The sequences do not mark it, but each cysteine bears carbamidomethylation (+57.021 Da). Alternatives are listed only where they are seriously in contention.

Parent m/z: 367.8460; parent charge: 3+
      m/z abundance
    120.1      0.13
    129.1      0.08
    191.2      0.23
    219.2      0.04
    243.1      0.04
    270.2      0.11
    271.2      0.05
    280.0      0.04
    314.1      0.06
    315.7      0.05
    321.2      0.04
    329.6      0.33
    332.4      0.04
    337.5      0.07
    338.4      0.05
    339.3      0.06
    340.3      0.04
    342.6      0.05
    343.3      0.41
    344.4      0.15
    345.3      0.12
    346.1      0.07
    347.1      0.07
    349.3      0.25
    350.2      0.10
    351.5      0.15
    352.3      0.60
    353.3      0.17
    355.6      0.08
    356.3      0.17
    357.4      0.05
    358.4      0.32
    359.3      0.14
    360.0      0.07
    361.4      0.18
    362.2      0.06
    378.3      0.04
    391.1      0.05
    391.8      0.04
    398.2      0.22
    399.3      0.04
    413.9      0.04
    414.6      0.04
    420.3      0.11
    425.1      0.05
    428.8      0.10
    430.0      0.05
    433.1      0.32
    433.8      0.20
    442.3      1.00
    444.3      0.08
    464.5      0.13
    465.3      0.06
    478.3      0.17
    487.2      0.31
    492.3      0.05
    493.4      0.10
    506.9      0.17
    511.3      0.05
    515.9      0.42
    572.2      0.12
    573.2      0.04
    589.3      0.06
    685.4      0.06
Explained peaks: 444.3: y4 | 413.9: y8++ | 442.3: y9++ | 515.9: y10++ | 219.2: b2 | 329.6: b7++ | 428.8: b9++ | 478.3: b10++ | 506.9: y10-H2O++ | 191.2: a2 | 120.1: Imm-F
Top candidate: AFGGGTEVVVK plus a calcium ion in place of two protons (+37.947 Da), site not determined
Confidence: 90%
Precursor neutral mass: 1100.516 Da

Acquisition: Sample species: Rattus norvegicus. Experimental condition: strain: A10 (ATCC CRL-1476); material: aortic vascular smooth muscle cells; medium: high glucose DMEM with 10% fetal bovine serum; treatment: rabbit serum control pull-down; extract: immunoprecipitate eluate. The enzyme used for digestion was trypsin. The peptide ions were fragmented by CID; the mass spectrometer was LTQ Orbitrap Elite. Fragments were measured at unit resolution, so match them within 0.5 m/z.